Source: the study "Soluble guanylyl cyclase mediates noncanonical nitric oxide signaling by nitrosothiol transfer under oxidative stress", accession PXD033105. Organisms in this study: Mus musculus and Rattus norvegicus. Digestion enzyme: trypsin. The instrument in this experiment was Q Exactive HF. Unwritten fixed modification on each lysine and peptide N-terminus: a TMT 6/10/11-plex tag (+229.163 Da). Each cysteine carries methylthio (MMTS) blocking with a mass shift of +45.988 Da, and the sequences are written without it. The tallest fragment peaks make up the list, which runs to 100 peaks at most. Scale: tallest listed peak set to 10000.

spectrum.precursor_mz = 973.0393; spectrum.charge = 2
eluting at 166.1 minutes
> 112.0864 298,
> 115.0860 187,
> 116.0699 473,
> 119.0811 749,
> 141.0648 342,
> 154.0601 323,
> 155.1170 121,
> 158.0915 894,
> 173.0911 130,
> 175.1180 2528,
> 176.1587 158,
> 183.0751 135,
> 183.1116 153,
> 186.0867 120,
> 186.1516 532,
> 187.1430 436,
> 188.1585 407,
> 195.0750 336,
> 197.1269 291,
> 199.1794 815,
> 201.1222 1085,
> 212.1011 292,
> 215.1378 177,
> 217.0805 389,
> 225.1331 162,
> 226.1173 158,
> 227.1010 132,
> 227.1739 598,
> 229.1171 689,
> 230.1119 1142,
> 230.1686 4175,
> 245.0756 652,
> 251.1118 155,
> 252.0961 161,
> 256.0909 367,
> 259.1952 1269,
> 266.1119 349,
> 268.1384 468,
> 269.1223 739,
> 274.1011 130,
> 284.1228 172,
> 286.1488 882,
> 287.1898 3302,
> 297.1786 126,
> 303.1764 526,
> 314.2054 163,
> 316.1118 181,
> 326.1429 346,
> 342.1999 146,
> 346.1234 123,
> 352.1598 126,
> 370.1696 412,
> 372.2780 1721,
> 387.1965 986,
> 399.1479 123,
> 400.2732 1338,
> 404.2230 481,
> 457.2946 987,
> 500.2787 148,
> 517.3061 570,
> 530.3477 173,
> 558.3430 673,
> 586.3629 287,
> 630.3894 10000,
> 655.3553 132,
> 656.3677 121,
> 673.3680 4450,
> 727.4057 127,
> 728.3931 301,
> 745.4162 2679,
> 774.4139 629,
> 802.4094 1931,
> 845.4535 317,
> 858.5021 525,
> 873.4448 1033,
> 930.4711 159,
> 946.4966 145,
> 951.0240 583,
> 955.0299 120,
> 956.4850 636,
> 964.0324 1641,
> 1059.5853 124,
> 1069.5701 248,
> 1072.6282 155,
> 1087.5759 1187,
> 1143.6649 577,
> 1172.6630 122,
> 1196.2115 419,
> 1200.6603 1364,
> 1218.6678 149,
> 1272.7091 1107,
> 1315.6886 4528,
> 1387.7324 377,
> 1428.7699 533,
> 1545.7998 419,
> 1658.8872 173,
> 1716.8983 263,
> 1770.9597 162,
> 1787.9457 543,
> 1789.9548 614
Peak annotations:
175.1180	y1 +R
303.1764	y2 +Q
404.2230	y3 +T
517.3061	y4 +I
630.3894	y5 +I
745.4162	y6 +D
858.5021	y7 +I
1072.6282	y9 +TI
1143.6649	y10 +A
1272.7091	y11 +E
1387.7324	y12 +D
1545.7998	y14 +GT
1658.8872	y15 +I
287.1898	b1 +G
400.2732	b2 +I
457.2946	b3 +G
558.3430	b4 +T
673.3680	b5 +D
802.4094	b6 +E
873.4448	b7 +A
1087.5759	b9 +TI
1200.6603	b10 +I
1315.6886	b11 +D
1428.7699	b12 +I
1770.9597	b15 +ITQ
158.0915	y1-NH3
286.1488	y2-NH3
387.1965	y3-NH3
500.2787	y4-NH3
727.4057	y6-H2O
728.3931	y6-NH3
655.3553	b5-H2O
956.4850	b8-H2O
1069.5701	b9-H2O
259.1952	a1
372.2780	a2
530.3477	a4
774.4139	a6
845.4535	a7
1059.5853	a9
1172.6630	a10
964.0324	p-H2O 2+
173.0911	AT internal
187.1430	TI-CO internal
197.1269	TI-H2O internal
199.1794	II-CO internal
201.1222	ID-CO internal
212.1011	TQ-H2O internal
215.1378	TI internal
217.0805	TD internal
227.1739	II internal
229.1171	ID internal
230.1119	TQ internal
245.0756	DE internal
256.0909	GTD-H2O internal
274.1011	GTD internal
316.1118	DEA internal
342.1999	IID internal
346.1234	TDE internal
112.0864	immonium R-NH3
230.1686	tag ion
Top candidate: GIGTDEATIIDIITQR
Confidence in the match: 99%
Not ruled out: n/a
Chemical formula: C81[13C]4H146N21[15N]O29; Calculated monoisotopic mass: 1944.0731 Da; Share of listed intensity explained: 85%; Order taken from the database: T8-I9